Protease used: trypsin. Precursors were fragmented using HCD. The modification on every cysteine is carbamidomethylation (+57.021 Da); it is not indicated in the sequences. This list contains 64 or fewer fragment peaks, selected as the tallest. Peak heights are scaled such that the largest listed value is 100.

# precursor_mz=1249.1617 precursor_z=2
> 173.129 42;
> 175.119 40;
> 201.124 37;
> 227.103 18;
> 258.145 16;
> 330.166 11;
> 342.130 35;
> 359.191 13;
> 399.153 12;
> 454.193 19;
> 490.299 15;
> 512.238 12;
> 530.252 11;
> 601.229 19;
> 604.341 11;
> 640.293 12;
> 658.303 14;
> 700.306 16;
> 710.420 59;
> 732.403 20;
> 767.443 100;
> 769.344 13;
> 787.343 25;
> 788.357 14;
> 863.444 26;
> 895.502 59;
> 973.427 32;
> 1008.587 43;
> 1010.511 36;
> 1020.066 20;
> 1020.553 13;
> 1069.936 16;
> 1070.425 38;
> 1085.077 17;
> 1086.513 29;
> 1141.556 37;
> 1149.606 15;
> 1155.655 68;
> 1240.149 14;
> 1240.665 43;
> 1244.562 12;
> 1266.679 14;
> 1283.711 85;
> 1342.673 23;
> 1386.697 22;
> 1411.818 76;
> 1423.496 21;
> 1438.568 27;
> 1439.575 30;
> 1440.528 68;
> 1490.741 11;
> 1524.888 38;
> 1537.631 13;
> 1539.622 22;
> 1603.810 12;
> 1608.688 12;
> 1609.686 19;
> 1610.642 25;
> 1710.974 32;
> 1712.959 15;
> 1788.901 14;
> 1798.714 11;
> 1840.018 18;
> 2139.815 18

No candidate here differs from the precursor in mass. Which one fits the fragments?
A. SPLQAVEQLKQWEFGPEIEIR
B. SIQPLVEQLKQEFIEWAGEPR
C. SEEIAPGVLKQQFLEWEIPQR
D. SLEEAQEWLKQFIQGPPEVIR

D

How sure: 99%
Fragment matches:
ion	m/z
a2	173.13
y1	175.12
b2	201.12
int PE	227.10
b3	330.17
b5-H2O	512.24
b5	530.25
b6-H2O	640.29
b6	658.30
y6	710.42
y7	767.44
b7-H2O	769.34
b7	787.34
y8	895.50
b8	973.43
y9	1008.59
y17^2	1020.07
b9	1086.51
y10	1155.66
precursor-H2O^2	1240.15
y11-NH3	1266.68
y11	1283.71
b11	1342.67
y12	1411.82
y13	1524.89
y14	1710.97
y15	1840.02